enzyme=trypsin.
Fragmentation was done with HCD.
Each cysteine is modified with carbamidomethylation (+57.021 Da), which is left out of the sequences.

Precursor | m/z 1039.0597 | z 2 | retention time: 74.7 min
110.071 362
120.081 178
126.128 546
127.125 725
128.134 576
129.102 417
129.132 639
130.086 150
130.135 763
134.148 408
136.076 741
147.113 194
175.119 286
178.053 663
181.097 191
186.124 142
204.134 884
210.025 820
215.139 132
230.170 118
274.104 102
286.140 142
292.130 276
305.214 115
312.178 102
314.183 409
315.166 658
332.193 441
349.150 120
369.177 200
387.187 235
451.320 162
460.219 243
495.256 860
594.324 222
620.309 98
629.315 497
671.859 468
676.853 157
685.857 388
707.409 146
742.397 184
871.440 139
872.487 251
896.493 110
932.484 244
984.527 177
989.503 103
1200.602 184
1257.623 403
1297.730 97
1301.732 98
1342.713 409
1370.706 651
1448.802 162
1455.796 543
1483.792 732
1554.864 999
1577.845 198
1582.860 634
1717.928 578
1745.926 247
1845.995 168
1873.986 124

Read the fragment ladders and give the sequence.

Precursor at m/z 1039.0597 and 2+, hence neutral mass 2076.105 Da.

Beginning at water plus a proton (19.018), read the y ions from the C-terminus:
y1 147.113: +128.095 = K
y2 204.134: +57.021 = G
y3 332.193: +128.059 = Q
y4 495.256: +163.063 = Y
y5 594.324: +99.068 = V
y6 707.409: +113.085 = L/I
y(n) 1301.732: +594.323 = an unassigned stretch
y(n) 1448.802: +147.070 = F
y(n) 1577.845: +129.043 = E
Last y ion to MH+: 499.27 = an unassigned stretch

b ions in order from the N-terminus, measured from a proton (1.007):
b(n) 286.140: +285.133 = a gap that could be E + R, or V + W
b(n) 387.187: +101.047 = T
b(n) 629.315: +242.128 = a gap that could be E + L/I, or K + N
b(n) 932.484: +303.169 = a gap that could be F + R
b(n) 989.503: +57.019 = G
b(n) 1200.602: +211.099 = a gap that could be N + P
b(n) 1257.623: +57.021 = G
b(n) 1370.706: +113.083 = L/I
b(n) 1483.792: +113.086 = L/I
b(n) 1582.860: +99.068 = V
b(n) 1745.926: +163.066 = Y
b(n) 1873.986: +128.060 = Q
From: last b ion; to: whole peptide (MH+ - H2O); difference: 185.12 = a gap that could be G + K

b 387.187 plus y 1577.845 differs from the neutral mass plus two protons by 113.09 = L/I
b 932.484 plus y 1301.732 differs from the neutral mass plus two protons by 156.10 = R

These singly charged ions give only part of the sequence: (285.133 Da)TLEFRG(211.099 Da)GLLVYQGK. Each L may be isoleucine.

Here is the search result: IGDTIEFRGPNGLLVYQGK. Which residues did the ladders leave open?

IGD accounts for the 285.133 gap (calc. 285.132).
PN accounts for the 211.099 gap (calc. 211.096).
The peptide's calculated mass is 2076.100 Da.

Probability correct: 99%
Ion assignments:
immonium F 120.081
y1-H2O 129.102
y1-NH3 130.086
immonium Y 136.076
y1 147.113
y2-H2O 186.124
y2 204.134
internal-TI 215.139
internal-GDT 274.104
b3 286.140
internal-YQ 292.130
y3-H2O 314.183
y3-NH3 315.166
y3 332.193
internal-YQG 349.150
b4-H2O 369.177
b4 387.187
y4 495.256
y5 594.324
b12-H2O++ 620.309
b6 629.315
b13-H2O++ 676.853
b13++ 685.857
y6 707.409
b14++ 742.397
y16++ 896.493
b8 932.484
b9 989.503
b11 1200.602
b12 1257.623
y12 1301.732
a13 1342.713
b13 1370.706
y13 1448.802
a14 1455.796
b14 1483.792
a15 1554.864
y14 1577.845
b15 1582.860
a16 1717.928
b16 1745.926
a17 1845.995
b17 1873.986